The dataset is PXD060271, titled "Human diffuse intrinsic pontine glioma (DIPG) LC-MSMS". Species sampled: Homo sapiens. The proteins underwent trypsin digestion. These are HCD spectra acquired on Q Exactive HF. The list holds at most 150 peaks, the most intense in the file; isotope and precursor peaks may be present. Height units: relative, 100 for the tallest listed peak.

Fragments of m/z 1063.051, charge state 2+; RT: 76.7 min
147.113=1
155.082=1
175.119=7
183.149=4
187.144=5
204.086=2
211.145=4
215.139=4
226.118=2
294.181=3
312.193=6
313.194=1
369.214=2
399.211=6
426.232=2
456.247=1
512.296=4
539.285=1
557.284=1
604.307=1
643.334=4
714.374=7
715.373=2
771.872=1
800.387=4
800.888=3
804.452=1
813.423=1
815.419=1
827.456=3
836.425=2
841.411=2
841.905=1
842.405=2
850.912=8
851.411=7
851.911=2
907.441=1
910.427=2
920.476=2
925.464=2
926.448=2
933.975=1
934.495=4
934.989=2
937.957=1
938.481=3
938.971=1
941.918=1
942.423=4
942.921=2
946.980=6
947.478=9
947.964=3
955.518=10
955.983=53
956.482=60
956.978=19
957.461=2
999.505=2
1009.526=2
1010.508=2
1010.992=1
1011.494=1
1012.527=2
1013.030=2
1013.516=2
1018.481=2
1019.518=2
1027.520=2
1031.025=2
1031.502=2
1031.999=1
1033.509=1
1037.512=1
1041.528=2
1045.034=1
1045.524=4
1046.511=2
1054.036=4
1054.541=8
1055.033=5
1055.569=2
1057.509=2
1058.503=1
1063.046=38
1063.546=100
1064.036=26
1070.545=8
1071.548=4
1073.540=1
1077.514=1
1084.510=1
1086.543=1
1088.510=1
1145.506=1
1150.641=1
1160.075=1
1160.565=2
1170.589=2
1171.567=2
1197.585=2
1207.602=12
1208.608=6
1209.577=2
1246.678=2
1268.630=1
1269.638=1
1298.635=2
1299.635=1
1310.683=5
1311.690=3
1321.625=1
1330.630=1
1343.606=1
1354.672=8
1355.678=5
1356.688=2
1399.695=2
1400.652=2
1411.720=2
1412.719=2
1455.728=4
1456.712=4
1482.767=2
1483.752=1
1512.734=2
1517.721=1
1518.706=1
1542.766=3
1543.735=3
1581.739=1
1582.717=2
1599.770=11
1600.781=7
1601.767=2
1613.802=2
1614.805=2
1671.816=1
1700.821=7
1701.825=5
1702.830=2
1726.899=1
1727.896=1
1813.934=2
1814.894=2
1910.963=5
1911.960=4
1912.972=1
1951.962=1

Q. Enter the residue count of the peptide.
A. The peptide has 19 residues.

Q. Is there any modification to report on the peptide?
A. The answer is no.

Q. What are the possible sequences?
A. TLPLTGSTFHDQIAMLSHR
P(correct): 99%

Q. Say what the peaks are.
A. 175.119 -> y1; 183.149 -> internal LP-CO; 187.144 -> a2; 211.145 -> internal LP; 215.139 -> b2; 294.181 -> b3-H2O; 312.193 -> b3; 313.194 -> b3 isotope; 369.214 -> internal PLTG; 399.211 -> y3; 456.247 -> internal PLTGS; 512.296 -> y4; 604.307 -> y10++; 643.334 -> y5; 714.374 -> y6; 715.373 -> y6 isotope; 771.872 -> y13++; 800.387 -> y14++; 800.888 -> y14++ isotope; 827.456 -> y7; 850.912 -> y15++; 851.411 -> y15++ isotope; 851.911 -> y15++ 2nd isotope; 938.481 -> y8-NH3; 946.980 -> y17-H2O++; 947.478 -> y17-NH3++; 955.518 -> y8; 955.983 -> y17++; 956.482 -> y17++ isotope; 956.978 -> y17++ 2nd isotope; 1012.527 -> y18++; 1013.030 -> y18++ isotope; 1054.036 -> precursor-H2O++; 1054.541 -> precursor-NH3++; 1055.033 -> precursor-NH3++ isotope; 1055.569 -> b10; 1063.046 -> precursor++; 1070.545 -> y9; 1071.548 -> y9 isotope; 1170.589 -> b11; 1207.602 -> y10; 1208.608 -> y10 isotope; 1298.635 -> b12; 1299.635 -> b12 isotope; 1354.672 -> y11; 1355.678 -> y11 isotope; 1356.688 -> y11 2nd isotope; 1411.720 -> b13; 1412.719 -> b13 isotope; 1455.728 -> y12; 1482.767 -> b14; 1542.766 -> y13; 1599.770 -> y14; 1600.781 -> y14 isotope; 1613.802 -> b15; 1614.805 -> b15 isotope; 1700.821 -> y15; 1701.825 -> y15 isotope; 1702.830 -> y15 2nd isotope; 1726.899 -> b16; 1727.896 -> b16 isotope; 1813.934 -> b17; 1910.963 -> y17; 1911.960 -> y17 isotope; 1912.972 -> y17 2nd isotope

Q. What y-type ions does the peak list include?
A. y1, y3, y4, y5, y6, y7, y8, y9, y10, y11, y12, y13, y14, y15, y17 and y18.

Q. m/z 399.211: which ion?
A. The identity of the m/z 399.211 peak is y3: the last 3 residues (SHR), charge 1+.